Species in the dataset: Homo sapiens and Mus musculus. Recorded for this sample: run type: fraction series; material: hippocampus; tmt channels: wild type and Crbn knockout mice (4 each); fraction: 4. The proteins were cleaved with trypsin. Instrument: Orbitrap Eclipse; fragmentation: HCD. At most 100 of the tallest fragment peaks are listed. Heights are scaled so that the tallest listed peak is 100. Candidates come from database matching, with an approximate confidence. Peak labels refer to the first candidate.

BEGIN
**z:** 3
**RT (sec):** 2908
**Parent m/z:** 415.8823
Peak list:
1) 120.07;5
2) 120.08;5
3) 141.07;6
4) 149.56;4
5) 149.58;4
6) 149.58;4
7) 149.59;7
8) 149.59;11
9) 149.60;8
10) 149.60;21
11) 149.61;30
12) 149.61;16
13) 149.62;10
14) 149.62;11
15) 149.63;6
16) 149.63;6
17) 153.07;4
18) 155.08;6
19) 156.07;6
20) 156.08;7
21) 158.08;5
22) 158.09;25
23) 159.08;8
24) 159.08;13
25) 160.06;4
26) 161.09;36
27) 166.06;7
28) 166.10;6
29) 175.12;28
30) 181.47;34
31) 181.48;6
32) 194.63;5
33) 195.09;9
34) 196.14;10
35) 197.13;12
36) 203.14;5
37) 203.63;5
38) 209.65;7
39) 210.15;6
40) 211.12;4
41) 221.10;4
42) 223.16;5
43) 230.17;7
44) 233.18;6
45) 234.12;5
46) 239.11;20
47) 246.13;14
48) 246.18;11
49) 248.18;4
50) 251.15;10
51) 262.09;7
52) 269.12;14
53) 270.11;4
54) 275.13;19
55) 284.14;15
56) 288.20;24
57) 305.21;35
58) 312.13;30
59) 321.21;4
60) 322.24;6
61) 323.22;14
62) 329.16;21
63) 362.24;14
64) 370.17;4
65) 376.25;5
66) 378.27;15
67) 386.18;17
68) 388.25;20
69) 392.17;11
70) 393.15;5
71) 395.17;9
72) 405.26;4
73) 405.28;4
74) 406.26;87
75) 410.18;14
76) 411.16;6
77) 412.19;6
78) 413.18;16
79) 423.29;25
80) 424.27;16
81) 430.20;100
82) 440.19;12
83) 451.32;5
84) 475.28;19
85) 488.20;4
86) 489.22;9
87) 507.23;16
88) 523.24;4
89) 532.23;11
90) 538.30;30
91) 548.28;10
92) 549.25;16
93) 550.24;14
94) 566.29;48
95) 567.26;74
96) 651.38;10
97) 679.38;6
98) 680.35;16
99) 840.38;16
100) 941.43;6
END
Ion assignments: {"y1 +R": 175.12, "y3 +N[-17.0265]G": 329.16, "y4 +T": 430.20, "y5 +H": 567.26, "y5²⁺": 284.14, "y6 +I": 680.35, "y7 +C[+57.0215]": 840.38, "b1 +[+304.2071]-T": 406.26, "b2 +C[+57.0215]": 566.29, "b3 +I": 679.38, "y1-NH3": 158.09, "y3-NH3": 312.13, "y4-H2O": 412.19, "y4-NH3": 413.18, "y5-H2O": 549.25, "y5-NH3": 550.24, "y5-H2O²⁺": 275.13, "b2-H2O": 548.28, "a1": 378.27, "a2": 538.30, "a3": 651.38, "int(HT-CO)": 211.12, "int(HT-H2O)": 221.10, "int(IH-CO)": 223.16, "int(HT)": 239.11, "int(IH)": 251.15, "int(HTN[-17.0265]G)": 393.15, "cleaved tag": 305.21}
Matches:
- [+304.2071]-TC[+57.0215]IHTN[-17.0265]GR, favoured, 70%
- another sequence or form, outside chance, 30%
Observed mass: 1244.625 Da